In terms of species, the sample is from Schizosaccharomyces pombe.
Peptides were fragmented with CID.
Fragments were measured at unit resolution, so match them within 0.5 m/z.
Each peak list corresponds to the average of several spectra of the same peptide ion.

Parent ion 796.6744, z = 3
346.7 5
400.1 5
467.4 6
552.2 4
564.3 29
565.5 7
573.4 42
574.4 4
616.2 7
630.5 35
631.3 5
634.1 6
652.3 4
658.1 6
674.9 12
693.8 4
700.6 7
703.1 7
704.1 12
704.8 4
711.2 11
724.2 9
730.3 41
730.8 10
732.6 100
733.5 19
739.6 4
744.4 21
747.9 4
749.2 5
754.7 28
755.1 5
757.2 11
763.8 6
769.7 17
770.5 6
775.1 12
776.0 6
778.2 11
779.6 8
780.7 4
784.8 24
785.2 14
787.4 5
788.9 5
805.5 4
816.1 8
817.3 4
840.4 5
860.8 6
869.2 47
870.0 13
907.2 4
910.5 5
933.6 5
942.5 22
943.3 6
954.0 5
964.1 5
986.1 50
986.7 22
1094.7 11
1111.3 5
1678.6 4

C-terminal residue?
Arginine [R].

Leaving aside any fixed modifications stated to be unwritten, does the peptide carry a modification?
Yes. To report: carbamidomethylation on C4, oxidation on M6, carbamidomethylation on C7 and oxidation on M10.

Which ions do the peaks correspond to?
346.7: y5++
400.1: b4-H2O
564.3: y4
573.4: y9++
630.5: y10++
634.1: b6-H2O
652.3: b6
704.1: y11++
711.2: y17+++
724.2: y18-H2O+++ or y12-NH3++
730.3: y18+++
732.6: y12++
787.4: y6-H2O
788.9: y13++
805.5: y6
869.2: y14++
933.6: y7
942.5: y15++
986.1: y16++
1094.7: y18++
1111.3: b10-H2O
1678.6: b15-H2O

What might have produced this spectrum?
  EAGC(cam)SM(ox)C(cam)LGM(ox)NPDQLKPYER	0.99

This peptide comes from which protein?
3-isopropylmalate dehydratase (leu2, O14289), residues 417 to 436.

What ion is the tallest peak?
m/z 732.6 is assigned as y12++, that is, the last 12 residues (GMNPDQLKPYER), charge 2+.

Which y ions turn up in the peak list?
y4, y5, y6, y7, y9, y10, y11, y12, y13, y14, y15, y16, y17 and y18.